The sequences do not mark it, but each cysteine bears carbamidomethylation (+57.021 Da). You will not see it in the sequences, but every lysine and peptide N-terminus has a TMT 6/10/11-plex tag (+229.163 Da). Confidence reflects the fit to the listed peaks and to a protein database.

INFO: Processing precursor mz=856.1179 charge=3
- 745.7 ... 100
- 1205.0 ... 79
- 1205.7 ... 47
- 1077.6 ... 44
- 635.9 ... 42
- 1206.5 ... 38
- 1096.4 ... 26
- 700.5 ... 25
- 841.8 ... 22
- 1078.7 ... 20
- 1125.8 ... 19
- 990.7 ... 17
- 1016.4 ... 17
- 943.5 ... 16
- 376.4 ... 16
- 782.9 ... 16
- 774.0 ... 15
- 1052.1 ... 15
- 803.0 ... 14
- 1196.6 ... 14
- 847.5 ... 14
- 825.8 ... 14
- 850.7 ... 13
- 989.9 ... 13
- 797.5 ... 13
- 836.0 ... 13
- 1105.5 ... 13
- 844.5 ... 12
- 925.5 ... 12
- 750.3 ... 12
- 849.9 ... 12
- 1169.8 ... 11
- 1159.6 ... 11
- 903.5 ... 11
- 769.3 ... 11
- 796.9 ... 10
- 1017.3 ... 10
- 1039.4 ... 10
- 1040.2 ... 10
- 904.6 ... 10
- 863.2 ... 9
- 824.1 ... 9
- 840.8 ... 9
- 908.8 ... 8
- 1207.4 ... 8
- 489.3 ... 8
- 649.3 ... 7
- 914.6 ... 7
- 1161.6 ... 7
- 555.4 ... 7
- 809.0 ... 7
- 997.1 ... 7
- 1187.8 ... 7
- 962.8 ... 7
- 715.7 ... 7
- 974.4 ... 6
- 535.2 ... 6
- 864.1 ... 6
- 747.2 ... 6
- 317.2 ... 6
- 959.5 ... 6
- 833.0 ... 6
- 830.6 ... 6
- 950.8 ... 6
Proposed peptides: not identified

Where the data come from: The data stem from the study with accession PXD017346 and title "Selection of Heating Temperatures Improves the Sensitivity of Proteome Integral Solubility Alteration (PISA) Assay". The biological source of the sample is Homo sapiens. Sample details: material: cell line lysate. The digest was prepared with trypsin. Instrument: Orbitrap Fusion (fragmentation by CID). MS2 resolution: low (0.5 m/z tolerance).